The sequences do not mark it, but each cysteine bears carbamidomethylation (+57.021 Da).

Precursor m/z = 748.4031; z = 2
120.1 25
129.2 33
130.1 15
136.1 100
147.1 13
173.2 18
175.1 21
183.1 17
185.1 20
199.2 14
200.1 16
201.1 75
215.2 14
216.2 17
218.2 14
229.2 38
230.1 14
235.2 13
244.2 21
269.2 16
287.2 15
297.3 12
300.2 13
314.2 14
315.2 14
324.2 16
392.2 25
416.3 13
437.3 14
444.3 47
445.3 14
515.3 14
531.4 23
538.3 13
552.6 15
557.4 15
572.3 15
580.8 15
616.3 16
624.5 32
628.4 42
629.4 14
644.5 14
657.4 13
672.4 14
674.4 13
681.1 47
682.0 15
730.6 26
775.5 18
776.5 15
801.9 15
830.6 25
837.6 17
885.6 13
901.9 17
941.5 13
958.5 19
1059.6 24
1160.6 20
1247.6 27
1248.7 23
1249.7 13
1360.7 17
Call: [-17.0265]-QIVITQDASLPEAK, probability 0.99
Modified residues: cyclisation to pyroglutamate on the N-terminus; Monoisotopic mass: 1494.7930 Da; Backbone bonds with an ion: 9 of 13; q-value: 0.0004; Measured neutral mass: 1494.792 Da; Residues whose order the peaks leave open: Q1-V3, D7-A8, P11-E12
Fragment annotation:
120.1 25 unknown
129.2 33 y1-H2O
130.1 15 unknown
136.1 100 unknown
147.1 13 y1
173.2 18 unknown
175.1 21 unknown
183.1 17 unknown
185.1 20 unknown
199.2 14 unknown
200.1 16 y2-H2O
201.1 75 y2-NH3
215.2 14 unknown
216.2 17 unknown
218.2 14 y2
229.2 38 unknown
230.1 14 unknown
235.2 13 unknown
244.2 21 unknown
269.2 16 unknown
287.2 15 unknown
297.3 12 unknown
300.2 13 unknown
314.2 14 unknown
315.2 14 unknown
324.2 16 b3
392.2 25 unknown
416.3 13 unknown
437.3 14 b4
444.3 47 y4
445.3 14 y4 13C
515.3 14 unknown
531.4 23 unknown
538.3 13 b5
552.6 15 unknown
557.4 15 y5
572.3 15 unknown
580.8 15 unknown
616.3 16 unknown
624.5 32 unknown
628.4 42 unknown
629.4 14 unknown
644.5 14 y6
657.4 13 unknown
672.4 14 unknown
674.4 13 unknown
681.1 47 unknown
682.0 15 unknown
730.6 26 unknown
775.5 18 unknown
776.5 15 unknown
801.9 15 unknown
830.6 25 y8
837.6 17 unknown
885.6 13 unknown
901.9 17 unknown
941.5 13 y9-NH3
958.5 19 y9
1059.6 24 y10
1160.6 20 unknown
1247.6 27 unknown
1248.7 23 unknown
1249.7 13 unknown
1360.7 17 unknown

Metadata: Sample from Exaiptasia diaphana. Experimental condition: material: host tissue fraction (symbionts removed). The proteins had been digested by trypsin. The instrument in this experiment was Orbitrap Fusion Lumos; ions were fragmented by HCD. Fragments were measured at unit resolution, so match them within 0.5 m/z.